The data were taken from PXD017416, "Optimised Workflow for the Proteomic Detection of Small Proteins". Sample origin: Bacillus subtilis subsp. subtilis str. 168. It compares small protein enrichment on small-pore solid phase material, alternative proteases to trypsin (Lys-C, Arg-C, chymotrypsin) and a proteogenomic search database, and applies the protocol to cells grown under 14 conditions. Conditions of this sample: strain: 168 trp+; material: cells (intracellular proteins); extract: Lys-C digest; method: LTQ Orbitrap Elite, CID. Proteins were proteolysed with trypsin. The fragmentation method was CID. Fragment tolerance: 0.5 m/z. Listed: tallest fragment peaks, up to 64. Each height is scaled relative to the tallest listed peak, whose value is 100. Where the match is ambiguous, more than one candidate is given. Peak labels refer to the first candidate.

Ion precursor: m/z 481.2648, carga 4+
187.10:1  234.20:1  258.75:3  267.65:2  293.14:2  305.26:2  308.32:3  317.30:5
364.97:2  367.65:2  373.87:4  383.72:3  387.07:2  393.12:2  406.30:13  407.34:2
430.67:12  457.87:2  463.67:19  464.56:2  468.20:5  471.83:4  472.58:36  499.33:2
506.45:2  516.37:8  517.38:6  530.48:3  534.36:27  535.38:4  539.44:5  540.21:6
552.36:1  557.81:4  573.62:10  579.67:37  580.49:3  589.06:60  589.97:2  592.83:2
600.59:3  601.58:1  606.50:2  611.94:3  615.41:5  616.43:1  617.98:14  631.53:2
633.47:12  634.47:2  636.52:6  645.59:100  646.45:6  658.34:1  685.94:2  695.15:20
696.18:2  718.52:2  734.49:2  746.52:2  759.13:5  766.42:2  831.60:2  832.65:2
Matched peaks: 305.26: y3+ | 406.30: y4+ | 407.34: y4+ M+1 | 430.67: b13+++ | 463.67: b14+++ | 516.37: y5-H2O+ | 534.36: y5+ | 535.38: y5+ M+1 | 539.44: b11++ | 573.62: y17-H2O+++ | 579.67: y17+++ | 589.06: b12++ | 615.41: y6-H2O+ | 616.43: y6-H2O+ M+1 | 617.98: y18+++ | 633.47: y6+ | 634.47: y6+ M+1 | 645.59: b13++ | 695.15: b14++ | 746.52: y7+ | 759.13: b15++
Proposed sequence: ADSGIHARPATVLVQTASK
Match probability: 99%
Molecular formula: C82H140N26O27
Mass error: -4.2 ppm
Bond coverage: 8 of 18
Neutral mass: 1921.030 Da
Peptide ends: one end was not made by the enzyme
Order not fixed by the main ion series: S3-T11, A17-K19